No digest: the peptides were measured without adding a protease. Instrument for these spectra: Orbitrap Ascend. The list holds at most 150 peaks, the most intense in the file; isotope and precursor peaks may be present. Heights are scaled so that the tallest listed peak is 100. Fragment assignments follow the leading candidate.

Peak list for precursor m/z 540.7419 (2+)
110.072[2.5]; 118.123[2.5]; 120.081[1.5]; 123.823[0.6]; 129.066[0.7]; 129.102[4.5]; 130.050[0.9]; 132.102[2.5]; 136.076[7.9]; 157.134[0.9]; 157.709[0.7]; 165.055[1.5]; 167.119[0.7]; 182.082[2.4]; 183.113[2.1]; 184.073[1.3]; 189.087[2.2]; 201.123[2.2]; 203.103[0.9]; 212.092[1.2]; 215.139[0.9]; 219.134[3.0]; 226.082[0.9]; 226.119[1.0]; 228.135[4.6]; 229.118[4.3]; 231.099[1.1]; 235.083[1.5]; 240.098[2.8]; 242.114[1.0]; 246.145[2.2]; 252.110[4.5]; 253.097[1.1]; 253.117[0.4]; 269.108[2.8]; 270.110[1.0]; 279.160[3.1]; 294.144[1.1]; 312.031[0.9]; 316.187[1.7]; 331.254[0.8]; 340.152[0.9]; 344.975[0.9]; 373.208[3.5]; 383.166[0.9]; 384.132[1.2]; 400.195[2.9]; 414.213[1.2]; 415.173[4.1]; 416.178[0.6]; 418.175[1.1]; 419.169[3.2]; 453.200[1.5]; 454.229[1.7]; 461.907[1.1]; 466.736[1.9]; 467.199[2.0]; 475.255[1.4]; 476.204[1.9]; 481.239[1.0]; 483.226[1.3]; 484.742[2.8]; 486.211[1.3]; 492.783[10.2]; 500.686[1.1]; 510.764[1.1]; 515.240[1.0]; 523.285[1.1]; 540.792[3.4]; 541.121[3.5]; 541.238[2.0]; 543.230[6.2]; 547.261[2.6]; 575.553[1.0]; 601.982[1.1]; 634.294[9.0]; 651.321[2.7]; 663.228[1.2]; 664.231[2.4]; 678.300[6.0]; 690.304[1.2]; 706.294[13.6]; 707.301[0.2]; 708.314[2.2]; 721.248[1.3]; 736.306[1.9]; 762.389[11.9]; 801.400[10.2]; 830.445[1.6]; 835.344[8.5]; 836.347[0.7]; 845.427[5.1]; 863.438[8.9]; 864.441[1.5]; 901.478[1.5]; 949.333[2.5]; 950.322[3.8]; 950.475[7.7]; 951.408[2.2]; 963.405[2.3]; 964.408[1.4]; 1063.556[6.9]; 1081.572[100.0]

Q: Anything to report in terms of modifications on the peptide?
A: No, there is none to report.

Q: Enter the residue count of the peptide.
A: Residue count: 9.

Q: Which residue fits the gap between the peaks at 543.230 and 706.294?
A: Subtraction gives 163.064, which matches the residue mass of tyrosine (Y) (163.063).

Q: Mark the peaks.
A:
706.294,b6+
835.344,b7+
136.076,imm Y
543.230,b5+
678.300,a6+
228.135,y2-H2O+
252.110,b2+
229.118,y2-NH3+
415.173,b3+
110.072,imm H
963.405,b8+
246.145,y2+
235.083,b2-NH3+
964.408,b8+ isotope
486.211,b4+
418.175,b7++
515.240,a5+
836.347,b7+ isotope
416.178,b3+ isotope
707.301,b6+ isotope

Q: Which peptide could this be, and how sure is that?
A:
#1 NHYAGYEQV [near certain]
Probable second peptide in the scan: RAGDFSKTSL/2 at m/z 541.29, with y1+ 132.102, y2+ 219.134, b4+ 400.195, b5+ 547.261, b6+ 634.294, b7+ 762.389, b8+ 863.438, b9+ 950.475